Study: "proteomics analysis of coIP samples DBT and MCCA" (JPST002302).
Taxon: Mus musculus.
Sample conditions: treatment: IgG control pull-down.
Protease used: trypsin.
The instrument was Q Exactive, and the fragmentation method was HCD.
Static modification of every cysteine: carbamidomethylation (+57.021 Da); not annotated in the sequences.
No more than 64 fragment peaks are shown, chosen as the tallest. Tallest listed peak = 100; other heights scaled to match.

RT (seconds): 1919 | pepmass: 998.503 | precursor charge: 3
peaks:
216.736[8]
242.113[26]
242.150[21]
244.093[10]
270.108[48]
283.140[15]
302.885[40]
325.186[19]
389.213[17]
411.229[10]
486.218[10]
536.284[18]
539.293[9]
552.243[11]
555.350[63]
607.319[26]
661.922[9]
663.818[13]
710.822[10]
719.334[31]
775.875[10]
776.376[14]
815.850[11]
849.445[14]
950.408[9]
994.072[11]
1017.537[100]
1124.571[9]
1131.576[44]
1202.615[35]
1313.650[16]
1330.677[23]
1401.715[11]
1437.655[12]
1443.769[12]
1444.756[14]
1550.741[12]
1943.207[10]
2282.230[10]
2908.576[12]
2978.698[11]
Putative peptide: (+26.02)-ENPNANKGTLEDQIIQANPALEAFGNAK
Confidence in the match: doubtful, 35%
Other contenders: something else [leaning, 65%]
Peak assignments: a2 = 242.113; int. QI = 242.150; int. DQ = 244.093; b2 = 270.108; int. PNA = 283.140; y4 = 389.213; int. LEDQ = 486.218; y5 = 536.284; b5 = 552.243; y6 = 607.319; b13-NH3++ = 710.822; b13++ = 719.334; b14++ = 775.875; b7-H2O = 776.376; y8 = 849.445; y10 = 1017.537; y11 = 1131.576; y12 = 1202.615; y13-NH3 = 1313.650; y13 = 1330.677; b13 = 1437.655; y14 = 1443.769; b14 = 1550.741